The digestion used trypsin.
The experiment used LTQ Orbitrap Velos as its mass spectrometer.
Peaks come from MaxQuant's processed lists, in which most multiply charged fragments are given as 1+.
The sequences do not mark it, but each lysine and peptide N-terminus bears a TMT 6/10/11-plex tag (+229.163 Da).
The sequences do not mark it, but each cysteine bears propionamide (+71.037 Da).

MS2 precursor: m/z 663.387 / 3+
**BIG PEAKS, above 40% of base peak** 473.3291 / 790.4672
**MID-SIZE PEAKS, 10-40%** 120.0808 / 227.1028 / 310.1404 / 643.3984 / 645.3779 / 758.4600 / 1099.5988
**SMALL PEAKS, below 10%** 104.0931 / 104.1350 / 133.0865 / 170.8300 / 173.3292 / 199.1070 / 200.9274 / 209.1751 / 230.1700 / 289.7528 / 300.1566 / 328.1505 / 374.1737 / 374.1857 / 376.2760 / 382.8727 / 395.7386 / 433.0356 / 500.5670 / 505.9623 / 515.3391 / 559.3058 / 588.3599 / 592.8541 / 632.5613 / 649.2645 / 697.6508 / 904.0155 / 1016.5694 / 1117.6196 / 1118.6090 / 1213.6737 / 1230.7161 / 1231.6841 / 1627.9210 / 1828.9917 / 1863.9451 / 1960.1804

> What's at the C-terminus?
The residue is lysine (K).

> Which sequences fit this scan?
TLAQFPETLLGDPK - 0.99

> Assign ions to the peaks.
376.2760 y1, 473.3291 y2, 588.3599 y3, 645.3779 y4, 758.4600 y5, 515.3391 b3, 643.3984 b4, 790.4672 b5, 1016.5694 b7, 1117.6196 b8, 1099.5988 b8-18, 1213.6737 b9-17, 199.1070 internal PE-28, 227.1028 internal PE, 310.1404 internal PET-18, 328.1505 internal PET, 374.1737 internal FPE, 120.0808 imm(F), 230.1700 intact tag

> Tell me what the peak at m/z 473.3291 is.
It is y2 at m/z 473.3291: the last 2 residues (PK), charge 1+.

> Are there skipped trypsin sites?
Count: 0.